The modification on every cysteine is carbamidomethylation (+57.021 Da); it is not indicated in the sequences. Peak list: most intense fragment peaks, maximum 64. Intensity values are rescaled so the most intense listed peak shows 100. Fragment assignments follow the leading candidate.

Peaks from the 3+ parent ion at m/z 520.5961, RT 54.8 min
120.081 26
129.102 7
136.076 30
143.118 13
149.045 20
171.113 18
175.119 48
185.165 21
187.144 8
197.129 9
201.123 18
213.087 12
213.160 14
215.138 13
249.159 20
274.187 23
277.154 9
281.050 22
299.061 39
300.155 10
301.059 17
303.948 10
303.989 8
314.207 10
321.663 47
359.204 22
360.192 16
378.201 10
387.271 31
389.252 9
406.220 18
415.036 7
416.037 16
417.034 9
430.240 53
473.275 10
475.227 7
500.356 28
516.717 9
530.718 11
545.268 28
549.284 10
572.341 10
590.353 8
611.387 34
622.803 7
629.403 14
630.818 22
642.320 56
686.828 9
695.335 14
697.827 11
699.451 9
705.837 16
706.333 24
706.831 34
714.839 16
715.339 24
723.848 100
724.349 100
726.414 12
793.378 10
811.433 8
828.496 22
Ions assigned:
175.119 → y1
274.187 → y2
387.271 → y3
500.356 → y4
630.818 → y10²⁺
695.335 → y11²⁺
723.848 → y12²⁺
171.113 → b2
300.155 → b3
686.828 → y11-NH3²⁺
714.839 → y12-H2O²⁺
715.339 → y12-NH3²⁺
143.118 → a2
120.081 → immonium F
136.076 → immonium Y
724.349 → y12²⁺+i
Best candidate: LGEY(+79.97)GFQNALIVR (prob. 85%)
Molecular formula: C68H107N18O22P
Monoisotopic mass: 1558.7545 Da
Explained intensity: 39%
Bond coverage: 7 of 12
Source protein: Albumin (ALB, P02769)
Measured neutral mass: 1558.766 Da
Order not fixed by the main ion series: Y4-A9

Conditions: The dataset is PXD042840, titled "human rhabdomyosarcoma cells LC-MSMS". Source organism: Homo sapiens. Proteolytic enzyme: trypsin. Acquisition: HCD on Q Exactive HF.